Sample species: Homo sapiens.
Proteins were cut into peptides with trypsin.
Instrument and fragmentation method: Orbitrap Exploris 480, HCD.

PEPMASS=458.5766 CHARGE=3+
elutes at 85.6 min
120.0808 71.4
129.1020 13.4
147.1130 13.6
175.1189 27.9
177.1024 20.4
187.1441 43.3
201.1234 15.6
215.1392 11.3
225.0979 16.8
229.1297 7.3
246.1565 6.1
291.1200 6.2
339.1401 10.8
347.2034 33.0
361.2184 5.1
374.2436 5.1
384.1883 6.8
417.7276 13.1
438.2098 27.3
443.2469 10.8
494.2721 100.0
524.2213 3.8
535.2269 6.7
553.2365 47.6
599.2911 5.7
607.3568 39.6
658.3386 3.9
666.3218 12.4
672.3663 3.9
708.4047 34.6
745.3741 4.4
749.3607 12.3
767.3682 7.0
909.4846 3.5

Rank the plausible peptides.
HSNVN(deam)LTIFTAR 0.99

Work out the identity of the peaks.
120.0808 immonium F, 175.1189 y1, 187.1441 internal LT-CO, 215.1392 internal LT, 225.0979 b2, 229.1297 y2-NH3, 246.1565 y2, 339.1401 b3, 347.2034 y3, 384.1883 b7 2+, 438.2098 b4, 443.2469 internal N(deam)LTI, 494.2721 y4, 535.2269 b5-H2O, 553.2365 b5, 607.3568 y5, 666.3218 b6, 708.4047 y6, 749.3607 b7-H2O, 767.3682 b7

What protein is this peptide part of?
DNA dC->dU-editing enzyme APOBEC-3D (APOBEC3D, Q96AK3), residues 307 to 318; number of other genes with the same peptide: 2.